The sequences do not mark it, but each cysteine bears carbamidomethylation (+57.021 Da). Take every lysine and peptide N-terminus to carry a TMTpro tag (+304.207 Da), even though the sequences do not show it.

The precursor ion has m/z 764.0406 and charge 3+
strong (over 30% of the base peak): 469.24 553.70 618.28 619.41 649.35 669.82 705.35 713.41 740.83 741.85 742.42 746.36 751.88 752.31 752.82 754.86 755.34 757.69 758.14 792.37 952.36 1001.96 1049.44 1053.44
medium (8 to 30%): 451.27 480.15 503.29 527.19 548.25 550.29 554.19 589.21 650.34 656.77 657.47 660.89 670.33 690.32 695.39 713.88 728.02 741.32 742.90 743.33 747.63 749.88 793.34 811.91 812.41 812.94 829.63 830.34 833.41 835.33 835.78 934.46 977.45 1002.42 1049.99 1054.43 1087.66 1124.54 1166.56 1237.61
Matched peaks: {"503.29": "y(4)", "618.28": "y(5) +D", "705.35": "y(6) +S", "792.37": "y(7) +S", "952.36": "y(8) +C", "1053.44": "y(9) +T", "527.19": "y(9)(2+)", "1166.56": "y(10) +L", "657.47": "y(11)(2+) +F", "649.35": "b(3) +ACL", "746.36": "b(4) +P", "833.41": "b(5) +S", "977.45": "b(7) +GS", "1124.54": "b(8) +F", "1237.61": "b(9) +L", "619.41": "b(9)(2+)", "669.82": "b(10)(2+) +T", "749.88": "b(11)(2+) +C", "1001.96": "b(16)(2+)", "660.89": "b(10)-18(2+)", "740.83": "b(11)-18(2+)", "1049.44": "b(17)-18(2+)", "758.14": "precursor-18(3+)", "650.34": "b(3) iso1", "1054.43": "y(9) iso1"}
Proposed peptide: ACLPSGSFLTCSSDNTIR
ID confidence: near certain
Lower-ranked matches: -
PTMs: only the fixed ones; Formula: C89[13C]7H157N25[15N]2O33S2; Calculated monoisotopic mass: 2289.1054 Da; Mass error: -2.4 ppm; Neutral mass: 2289.100 Da; Residues the ladder does not order: A1-L3, G6-S7, N15-T16, I17-R18

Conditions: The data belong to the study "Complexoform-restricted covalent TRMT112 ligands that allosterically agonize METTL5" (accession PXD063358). The biological source of the sample is Homo sapiens. The sample: strain: Ramos; material: cells; extract: streptavidin enrichment of probe-labelled proteins (protein-directed ABPP); method: TMT multiplex, MS3, Orbitrap; multiplexed conditions: DMSO or competitors FWG-1A, FWG-1B, FWG-2A, FWG-2B (50 µM, 3 h) followed by alkyne probes FWG-3A, FWG-3B, FWG-4A, FWG-4B (10 µM, 1 h); fraction: 08. For digestion, trypsin was used. For these spectra the fragmentation method was CID. MS2 resolution: low (0.5 m/z tolerance).